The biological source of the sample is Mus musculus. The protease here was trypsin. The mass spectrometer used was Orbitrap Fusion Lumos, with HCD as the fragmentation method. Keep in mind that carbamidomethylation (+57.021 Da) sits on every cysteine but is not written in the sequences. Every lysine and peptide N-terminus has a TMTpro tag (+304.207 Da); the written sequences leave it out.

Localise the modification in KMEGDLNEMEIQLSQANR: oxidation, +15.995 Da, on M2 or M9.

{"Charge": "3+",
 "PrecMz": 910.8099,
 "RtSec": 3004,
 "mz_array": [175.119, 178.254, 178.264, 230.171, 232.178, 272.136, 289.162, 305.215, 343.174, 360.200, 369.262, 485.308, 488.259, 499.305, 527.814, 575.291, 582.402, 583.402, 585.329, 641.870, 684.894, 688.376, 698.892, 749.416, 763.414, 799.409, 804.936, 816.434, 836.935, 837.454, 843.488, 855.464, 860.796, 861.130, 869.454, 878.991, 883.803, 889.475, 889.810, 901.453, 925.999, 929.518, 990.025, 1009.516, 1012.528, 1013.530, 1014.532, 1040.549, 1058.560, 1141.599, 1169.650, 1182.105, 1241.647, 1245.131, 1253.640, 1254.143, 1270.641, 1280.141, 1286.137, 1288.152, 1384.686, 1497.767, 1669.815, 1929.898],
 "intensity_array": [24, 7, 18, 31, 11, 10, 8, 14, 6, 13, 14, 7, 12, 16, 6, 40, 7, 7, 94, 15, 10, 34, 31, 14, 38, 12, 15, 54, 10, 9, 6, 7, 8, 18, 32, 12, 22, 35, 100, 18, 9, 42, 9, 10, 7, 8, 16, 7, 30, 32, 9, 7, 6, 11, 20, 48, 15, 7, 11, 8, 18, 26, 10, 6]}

The ions b5^2+ at 585.329, b7^2+ at 698.892 and b8^2+ at 763.414 fit M9 and not M2. The residue carrying it is M9: KMEGDLNEM[+15.9949]EIQLSQANR.

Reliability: 99%
Explained peaks: 175.12: y1; 289.16: y2; 360.20: y3; 488.26: y4; 575.29: y5; 688.38: y6; 816.43: y7; 929.52: y8; 1058.56: y9; 369.26: b1^2+; 499.31: b3^2+; 527.81: b4^2+; 1169.65: b5; 585.33: b5^2+; 641.87: b6^2+; 698.89: b7^2+; 763.41: b8^2+; 836.94: b9^2+; 901.45: b10^2+; 272.14: y2-NH3; 343.17: y3-NH3; 799.41: y7-NH3; 1040.55: y9-H2O; 1141.60: y10-CH4SO; 1270.64: y11-CH4SO; 1384.69: y12-CH4SO; 1497.77: y13-CH4SO; 1669.82: y15-CH4SO; 1929.90: y17-CH4SO; 889.48: precursor-CH4SO^3+; 305.22: intact tag; 889.81: precursor-CH4SO^3+ isotope